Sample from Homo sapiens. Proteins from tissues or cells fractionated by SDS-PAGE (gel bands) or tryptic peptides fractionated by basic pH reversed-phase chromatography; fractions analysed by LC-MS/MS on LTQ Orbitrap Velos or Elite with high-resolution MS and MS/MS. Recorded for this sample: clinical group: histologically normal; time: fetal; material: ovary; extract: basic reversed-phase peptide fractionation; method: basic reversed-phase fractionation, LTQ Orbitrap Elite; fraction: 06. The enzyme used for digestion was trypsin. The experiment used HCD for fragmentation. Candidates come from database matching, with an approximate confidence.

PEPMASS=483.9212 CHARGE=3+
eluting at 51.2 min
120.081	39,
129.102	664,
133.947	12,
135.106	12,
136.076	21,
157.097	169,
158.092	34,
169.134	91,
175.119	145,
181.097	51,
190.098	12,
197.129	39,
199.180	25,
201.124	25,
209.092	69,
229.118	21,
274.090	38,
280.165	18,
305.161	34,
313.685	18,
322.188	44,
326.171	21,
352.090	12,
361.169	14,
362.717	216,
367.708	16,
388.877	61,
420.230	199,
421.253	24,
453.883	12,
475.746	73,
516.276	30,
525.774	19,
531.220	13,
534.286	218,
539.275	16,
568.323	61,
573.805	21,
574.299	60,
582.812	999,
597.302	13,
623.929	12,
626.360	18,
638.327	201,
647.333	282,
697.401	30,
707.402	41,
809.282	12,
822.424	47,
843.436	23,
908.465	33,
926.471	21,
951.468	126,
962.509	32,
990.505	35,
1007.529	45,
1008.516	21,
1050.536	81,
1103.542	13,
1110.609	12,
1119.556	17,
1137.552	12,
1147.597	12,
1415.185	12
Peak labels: 175.119 is y1, 322.188 is y2, 421.253 is y3, 568.323 is y4, 362.717 is y5^2, 420.230 is y6^2, 534.286 is y8^2, 582.812 is y9^2, 388.877 is y9^3, 647.333 is y10^2, 157.097 is b2, 638.327 is b11^2, 158.092 is y1-NH3, 305.161 is y2-NH3, 707.402 is y5-NH3, 822.424 is y6-NH3, 951.468 is y7-NH3, 475.746 is y7-H2O^2, 1050.536 is y8-NH3, 525.774 is y8-NH3^2, 1147.597 is y9-NH3, 573.805 is y9-H2O^2, 574.299 is y9-NH3^2, 129.102 is a2, 169.134 is internal-PV-CO, 197.129 is internal-PV, 201.124 is internal-VE-CO, 229.118 is internal-VE, 326.171 is internal-VEP, 597.302 is internal-PVEDR, 120.081 is imm. F
ID: GVEPVEDRFVFR, probability 99%
Modified residues: none | Precursor mass error: +0.4 ppm | Backbone bonds with an ion: 9 of 11 | Precursor neutral mass: 1448.742 Da | Residues whose order the peaks leave open: G1-V2, V5-E6